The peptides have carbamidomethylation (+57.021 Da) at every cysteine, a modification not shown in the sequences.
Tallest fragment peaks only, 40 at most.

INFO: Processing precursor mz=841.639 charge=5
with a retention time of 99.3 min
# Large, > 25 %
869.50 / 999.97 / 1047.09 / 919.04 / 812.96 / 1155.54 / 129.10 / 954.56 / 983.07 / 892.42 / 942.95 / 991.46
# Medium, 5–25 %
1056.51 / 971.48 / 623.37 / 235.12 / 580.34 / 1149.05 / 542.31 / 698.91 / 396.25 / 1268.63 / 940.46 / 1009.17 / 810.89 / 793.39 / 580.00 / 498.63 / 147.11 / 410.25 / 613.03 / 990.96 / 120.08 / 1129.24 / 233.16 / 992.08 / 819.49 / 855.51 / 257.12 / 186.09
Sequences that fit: {"LFKPHPVPPRLNPMIVAGQINTYSQHISQFCSQSLAK": 0.90}
Mods: only the fixed ones
Elemental formula: C190H299N53O51S2
Explained intensity: 92%
Backbone bonds with an ion: 19 of 36
Protein: Eukaryotic translation initiation factor 3 subunit H (LOC113501042, A0A7E5WAY5)
Position in protein: 284-320
Species: Trichoplusia ni
Residues whose order the peaks leave open: L1-H5, P6-V7, P8-N12, S24-H26, S28-Q29, C31-A36
Explained peaks: F immonium = 120.08 | y1-18 = 129.10 | y1 = 147.11 | int GQ = 186.09 | a2 = 233.16 | int PH = 235.12 | int AGQ = 257.12 | b7^2 = 410.25 | b13^3 = 498.63 | b14^3 = 542.31 | b15^3 = 580.00 | b15^3+i = 580.34 | b16^3 = 613.03 | b5 = 623.37 | b12^2 = 698.91 | y7 = 793.39 | y14^2 = 810.89 | b14^2 = 812.96 | b7 = 819.49 | b15^2 = 869.50 | y15^2 = 892.42 | b16^2 = 919.04 | y8 = 940.46 | y16^2 = 942.95 | b17^2 = 954.56 | b18^2 = 983.07 | y17-18^2 = 990.96 | y17-17^2 = 991.46 | y17^2 = 999.97 | b19^2 = 1047.09 | y18^2 = 1056.51 | y30^3 = 1129.24 | y20^2 = 1149.05 | y10 = 1155.54 | y11 = 1268.63

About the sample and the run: The sample analysed here came from Trichoplusia ni. The sample: strain: High Five cells; material: purified recombinant human UBR4/KCMF1/CALM1 complex with copurified insect proteins; extract: HisTrap affinity and size-exclusion purification. Digest: trypsin. Setup: Orbitrap Exploris 480, HCD.